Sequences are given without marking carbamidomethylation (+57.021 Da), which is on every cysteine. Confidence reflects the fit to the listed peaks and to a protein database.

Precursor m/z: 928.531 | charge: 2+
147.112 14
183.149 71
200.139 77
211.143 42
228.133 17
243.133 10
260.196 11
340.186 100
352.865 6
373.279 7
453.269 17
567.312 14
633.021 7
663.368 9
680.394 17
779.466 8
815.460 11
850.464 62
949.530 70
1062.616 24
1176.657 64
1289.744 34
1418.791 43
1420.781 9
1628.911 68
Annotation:
* 147.112 = y(1)
* 183.149 = internal-IP-CO
* 200.139 = a(2)
* 211.143 = internal-IP
* 228.133 = b(2)
* 243.133 = internal-IE
* 260.196 = y(2)
* 340.186 = internal-PIE
* 373.279 = y(3)
* 453.269 = internal-IPIE
* 567.312 = b(5)
* 663.368 = b(6)-NH3
* 680.394 = b(6)
* 850.464 = y(7)
* 949.530 = y(8)
* 1062.616 = y(9)
* 1176.657 = y(10)
* 1289.744 = y(11)
* 1418.791 = y(12)
* 1628.911 = y(14)
Peptide candidates:
1. NIPIEINLVSNEFILK: very high, 99%
PTMs: none | Calculated mass: 1855.0455 Da | Intensity explained: 95% | Backbone bonds with an ion: 10 of 15 | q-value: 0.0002 | Order taken from the database: N1-I2, P3-I4, S10-F13

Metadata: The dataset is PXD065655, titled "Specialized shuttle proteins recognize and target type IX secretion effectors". Sample species: Flavobacterium johnsoniae. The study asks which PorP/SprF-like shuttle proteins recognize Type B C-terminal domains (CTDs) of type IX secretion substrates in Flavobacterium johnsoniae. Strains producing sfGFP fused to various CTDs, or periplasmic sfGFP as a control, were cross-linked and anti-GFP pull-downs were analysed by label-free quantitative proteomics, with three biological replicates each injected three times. The sample: strain: CJ1827 (streptomycin-resistant derivative of ATCC 17061); material: cell lysate; medium: Casitone Yeast Extract (CYE); extract: anti-GFP co-immunoprecipitation after DSSO cross-linking. Protein cleavage by trypsin. Spectra from Q Exactive Plus. Processing: isotope clusters collapsed and converted to charge 1; other peaks left as measured.